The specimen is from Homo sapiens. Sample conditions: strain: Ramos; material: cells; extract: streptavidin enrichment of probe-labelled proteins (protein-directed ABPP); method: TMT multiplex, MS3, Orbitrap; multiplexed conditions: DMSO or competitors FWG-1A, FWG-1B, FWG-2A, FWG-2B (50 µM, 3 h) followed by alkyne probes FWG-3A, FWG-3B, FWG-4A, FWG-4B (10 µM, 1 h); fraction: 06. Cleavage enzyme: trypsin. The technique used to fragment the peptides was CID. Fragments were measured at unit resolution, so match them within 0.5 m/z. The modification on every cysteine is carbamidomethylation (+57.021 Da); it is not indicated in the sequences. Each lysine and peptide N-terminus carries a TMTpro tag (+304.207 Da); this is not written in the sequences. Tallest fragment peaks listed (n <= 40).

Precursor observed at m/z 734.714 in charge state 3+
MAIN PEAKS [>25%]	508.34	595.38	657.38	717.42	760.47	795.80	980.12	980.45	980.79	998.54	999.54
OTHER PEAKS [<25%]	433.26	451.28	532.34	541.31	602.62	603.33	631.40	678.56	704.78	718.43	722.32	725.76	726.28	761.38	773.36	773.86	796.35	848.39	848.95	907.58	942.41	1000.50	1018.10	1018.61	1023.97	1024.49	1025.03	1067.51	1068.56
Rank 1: NIVEFCHPEDQQLLR
Confidence in the match: 99%
Modifications: only the fixed ones
Elemental formula: C90[13C]7H153N25[15N]2O29S
Monoisotopic mass: 2201.1224 Da
Matched intensity: 40%
Cleavages seen: 8 of 14
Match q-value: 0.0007
Species: Homo sapiens
Precursor neutral mass: 2201.120 Da
Fragment ions:
657.38	y5
451.28	y7^2 +ED
998.54	y8 +P
722.32	y11^2 +FCH
532.34	b2 +NI
631.40	b3 +V
760.47	b4 +E
907.58	b5 +F
1067.51	b6 +C
773.36	b10^2
761.38	b4 iso1
999.54	y8 iso1
1068.56	b6 iso1